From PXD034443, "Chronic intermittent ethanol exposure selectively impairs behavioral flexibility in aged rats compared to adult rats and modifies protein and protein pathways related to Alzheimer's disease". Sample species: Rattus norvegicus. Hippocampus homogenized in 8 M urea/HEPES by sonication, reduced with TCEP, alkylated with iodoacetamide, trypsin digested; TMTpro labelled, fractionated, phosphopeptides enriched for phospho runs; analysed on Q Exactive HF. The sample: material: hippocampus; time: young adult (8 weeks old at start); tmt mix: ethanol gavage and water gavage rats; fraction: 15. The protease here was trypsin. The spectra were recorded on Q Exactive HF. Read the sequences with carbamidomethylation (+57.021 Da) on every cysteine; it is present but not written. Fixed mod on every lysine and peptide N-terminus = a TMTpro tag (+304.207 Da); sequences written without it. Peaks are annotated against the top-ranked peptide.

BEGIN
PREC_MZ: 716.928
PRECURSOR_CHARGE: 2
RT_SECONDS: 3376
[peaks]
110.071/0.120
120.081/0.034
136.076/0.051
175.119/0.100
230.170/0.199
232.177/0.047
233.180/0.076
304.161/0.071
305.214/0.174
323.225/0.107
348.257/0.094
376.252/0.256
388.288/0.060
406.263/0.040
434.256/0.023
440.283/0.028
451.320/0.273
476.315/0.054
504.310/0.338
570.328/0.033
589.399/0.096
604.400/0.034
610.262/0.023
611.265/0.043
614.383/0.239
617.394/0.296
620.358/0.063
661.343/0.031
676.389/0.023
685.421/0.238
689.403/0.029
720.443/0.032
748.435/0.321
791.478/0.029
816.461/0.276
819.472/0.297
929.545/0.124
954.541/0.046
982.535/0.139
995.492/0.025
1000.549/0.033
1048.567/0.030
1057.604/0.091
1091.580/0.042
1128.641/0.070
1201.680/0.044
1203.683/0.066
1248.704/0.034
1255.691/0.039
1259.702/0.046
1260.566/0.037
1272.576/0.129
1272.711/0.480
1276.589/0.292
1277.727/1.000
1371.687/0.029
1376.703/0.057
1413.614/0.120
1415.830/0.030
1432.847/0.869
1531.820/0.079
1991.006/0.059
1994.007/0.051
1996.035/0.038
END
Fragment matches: 451.320 -> y1, 614.383 -> y2, 685.421 -> y3, 816.461 -> y4, 929.545 -> y5, 1057.604 -> y6, 376.252 -> b1, 504.310 -> b2, 617.394 -> b3, 748.435 -> b4, 819.472 -> b5, 982.535 -> b6, 348.257 -> a1, 476.315 -> a2, 589.399 -> a3, 720.443 -> a4, 791.478 -> a5, 954.541 -> a6, 1432.847 -> precursor, 136.076 -> imm. Y, 305.214 -> intact tag
Call: AQIMAYK - almost certain
PTMs: only the fixed ones; Elemental formula: C53[13C]14H111N11[15N]4O16S; Matched intensity: 52%; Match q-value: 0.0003; Observed mass: 1431.841 Da; Order not shown by the fragments: none